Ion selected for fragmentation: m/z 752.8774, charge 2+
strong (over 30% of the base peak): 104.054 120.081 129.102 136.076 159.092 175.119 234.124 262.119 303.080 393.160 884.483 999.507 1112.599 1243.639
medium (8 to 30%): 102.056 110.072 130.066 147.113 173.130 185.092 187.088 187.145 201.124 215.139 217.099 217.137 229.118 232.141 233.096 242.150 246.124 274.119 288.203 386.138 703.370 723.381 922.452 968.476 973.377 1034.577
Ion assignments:
175.119,y1 +R
288.203,y2 +I
884.483,y8
999.507,y9 +D
1112.599,y10 +L
1243.639,y11 +M
262.119,b2 +NF
393.160,b3 +M
973.377,b9-H2O
234.124,a2
201.124,int(LD-CO)
229.118,int(LD)
102.056,imm. E
104.054,imm. M
120.081,imm. F
Match: NFMLDSN[Ammonia-loss]GELLIR (0.70)
Measured neutral mass: 1503.740 Da

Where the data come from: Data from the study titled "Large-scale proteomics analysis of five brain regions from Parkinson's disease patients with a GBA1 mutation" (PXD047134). The specimen is from Homo sapiens. Sample conditions: material: brain tissue; clinical group: idiopathic Parkinson's disease. Cleaved with trypsin. Mass spectrometer Q Exactive HF, fragmentation HCD.